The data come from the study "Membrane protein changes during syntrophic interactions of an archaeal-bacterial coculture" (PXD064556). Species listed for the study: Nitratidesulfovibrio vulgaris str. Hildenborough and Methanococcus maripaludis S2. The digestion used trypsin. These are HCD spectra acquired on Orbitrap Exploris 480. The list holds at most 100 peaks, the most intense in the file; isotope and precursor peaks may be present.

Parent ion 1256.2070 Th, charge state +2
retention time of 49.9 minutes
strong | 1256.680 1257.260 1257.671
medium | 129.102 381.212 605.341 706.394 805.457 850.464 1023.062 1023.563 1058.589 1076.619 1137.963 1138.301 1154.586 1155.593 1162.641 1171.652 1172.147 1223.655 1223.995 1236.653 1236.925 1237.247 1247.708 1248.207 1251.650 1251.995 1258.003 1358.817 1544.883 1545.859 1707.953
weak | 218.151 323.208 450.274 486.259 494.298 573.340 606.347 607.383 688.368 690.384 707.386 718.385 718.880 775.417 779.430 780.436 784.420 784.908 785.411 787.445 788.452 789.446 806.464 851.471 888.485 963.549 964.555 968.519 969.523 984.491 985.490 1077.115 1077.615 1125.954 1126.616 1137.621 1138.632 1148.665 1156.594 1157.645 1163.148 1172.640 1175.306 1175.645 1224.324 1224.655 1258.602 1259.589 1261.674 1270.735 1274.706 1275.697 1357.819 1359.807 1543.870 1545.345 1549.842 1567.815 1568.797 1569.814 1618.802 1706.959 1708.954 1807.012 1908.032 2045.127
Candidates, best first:
1. GIPTVHTVYGEPIAILAGDLLYAK 0.99
Molecular formula: C118H187N27O33 | Calculated monoisotopic mass: 2510.3785 Da | Precursor mass error: +8.4 ppm | Matched intensity: 28% | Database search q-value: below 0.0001 | From protein: Bifunctional short chain isoprenyl diphosphate synthase (idsA, Q6M172) | Protein positions: 88-111 | Protein's organism: Methanococcus maripaludis | Observed mass: 2510.399 Da | Stretches of unproven order: G1-H6, G10-E11, I13-A14, G18-D19, A23-K24
Ion assignments: 218.151 is y2, 381.212 is y3, 494.298 is y4, 607.383 is y5, 779.430 is y7, 850.464 is y8, 963.549 is y9, 1076.619 is y10, 1357.819 is y13, 1543.870 is y15, 1706.959 is y16, 605.341 is b6, 706.394 is b7, 805.457 is b8, 968.519 is b9, 1154.586 is b11, 1251.650 is b12, 718.385 is b14²⁺, 129.102 is y1-H2O, 1162.641 is y22-NH3²⁺, 450.274 is b5-H2O, 688.368 is b7-H2O, 787.445 is b8-H2O, 1247.708 is p-NH3²⁺, 606.347 is b6 M+1, 718.880 is b14²⁺ M+1, 780.436 is y7 M+1, 788.452 is b8-H2O M+1, 806.464 is b8 M+1, 851.471 is y8 M+1, 969.523 is b9 M+1, 1077.615 is y10 M+1, 1155.593 is b11 M+1, 1156.594 is b11 M+2, 1163.148 is y22-NH3²⁺ M+1, 1248.207 is p-NH3²⁺ M+1, 1707.953 is y16 M+1, 1708.954 is y16 M+2